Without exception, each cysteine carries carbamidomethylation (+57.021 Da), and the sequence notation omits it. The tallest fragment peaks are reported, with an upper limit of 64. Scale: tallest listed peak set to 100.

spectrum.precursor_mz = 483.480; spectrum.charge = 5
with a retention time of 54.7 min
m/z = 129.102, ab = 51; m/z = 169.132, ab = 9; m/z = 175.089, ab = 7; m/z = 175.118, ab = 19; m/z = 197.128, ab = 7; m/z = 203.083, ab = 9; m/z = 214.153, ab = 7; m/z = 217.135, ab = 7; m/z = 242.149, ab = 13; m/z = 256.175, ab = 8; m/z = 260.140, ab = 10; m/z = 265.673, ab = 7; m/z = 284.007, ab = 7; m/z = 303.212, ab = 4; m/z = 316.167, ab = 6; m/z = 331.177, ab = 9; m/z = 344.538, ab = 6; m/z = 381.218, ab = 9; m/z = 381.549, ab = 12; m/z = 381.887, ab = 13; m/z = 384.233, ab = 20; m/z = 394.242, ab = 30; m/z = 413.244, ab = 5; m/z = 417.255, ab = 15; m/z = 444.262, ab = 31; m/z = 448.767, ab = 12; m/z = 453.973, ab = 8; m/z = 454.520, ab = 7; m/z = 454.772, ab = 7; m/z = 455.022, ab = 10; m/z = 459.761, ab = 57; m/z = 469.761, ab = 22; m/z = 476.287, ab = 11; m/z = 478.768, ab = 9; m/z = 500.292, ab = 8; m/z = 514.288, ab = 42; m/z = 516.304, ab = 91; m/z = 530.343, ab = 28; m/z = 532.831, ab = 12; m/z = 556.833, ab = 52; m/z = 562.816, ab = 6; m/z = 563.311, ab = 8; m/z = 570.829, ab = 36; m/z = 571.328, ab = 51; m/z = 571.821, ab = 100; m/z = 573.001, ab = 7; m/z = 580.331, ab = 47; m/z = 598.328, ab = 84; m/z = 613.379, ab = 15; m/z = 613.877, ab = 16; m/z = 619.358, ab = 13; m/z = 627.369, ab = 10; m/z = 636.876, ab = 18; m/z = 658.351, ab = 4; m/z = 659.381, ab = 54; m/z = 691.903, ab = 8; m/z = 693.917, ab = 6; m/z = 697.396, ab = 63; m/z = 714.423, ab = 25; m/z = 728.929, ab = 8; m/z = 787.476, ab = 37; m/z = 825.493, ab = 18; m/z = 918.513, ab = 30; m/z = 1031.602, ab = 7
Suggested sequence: RVQVDVKMAILQIMKELNKR isolated at M+1
Certainty: 85%
Competing matches: none in contention
Elemental formula: C105H190N32O28S2 | Calculated mass: 2411.3869 Da | Matched intensity: 74% | Backbone bonds with an ion: 17 of 19 | Protein: Transcription intermediary factor 1-beta (TRIM28, Q13263) | Protein's organism: Homo sapiens | Neutral mass: 2412.364 Da (M+1 peak) | Residues the ladder does not order: R1-V2, V4-D5
Interpreted peaks:
m/z 175.09: internal-MA-CO
m/z 175.12: y1
m/z 203.08: internal-MA
m/z 214.15: internal-LQ-CO
m/z 242.15: internal-LQ
m/z 256.18: b2
m/z 260.14: internal-KM
m/z 265.67: y4^2
m/z 303.21: y2
m/z 316.17: internal-MAI
m/z 331.18: internal-KMA
m/z 344.54: y8^3
m/z 384.23: b3
m/z 394.24: y6^2
m/z 413.24: b7^2
m/z 417.26: y3
m/z 444.26: internal-KMAI
m/z 459.76: y7^2
m/z 469.76: b8-H2O^2
m/z 478.77: b8^2
m/z 514.29: b9^2
m/z 516.30: y8^2
m/z 530.34: y4
m/z 570.83: b10^2
m/z 571.33: y9-H2O^2
m/z 571.82: y9-NH3^2
m/z 580.33: y9^2
m/z 598.33: b5
m/z 627.37: b11^2
m/z 636.88: y10^2
m/z 659.38: y5
m/z 697.40: b6
m/z 728.93: y12^2
m/z 787.48: y6
m/z 825.49: b7
m/z 918.51: y7
m/z 1031.60: y8

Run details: This sample is of Homo sapiens origin. Digested with trypsin. Acquired with HCD fragmentation.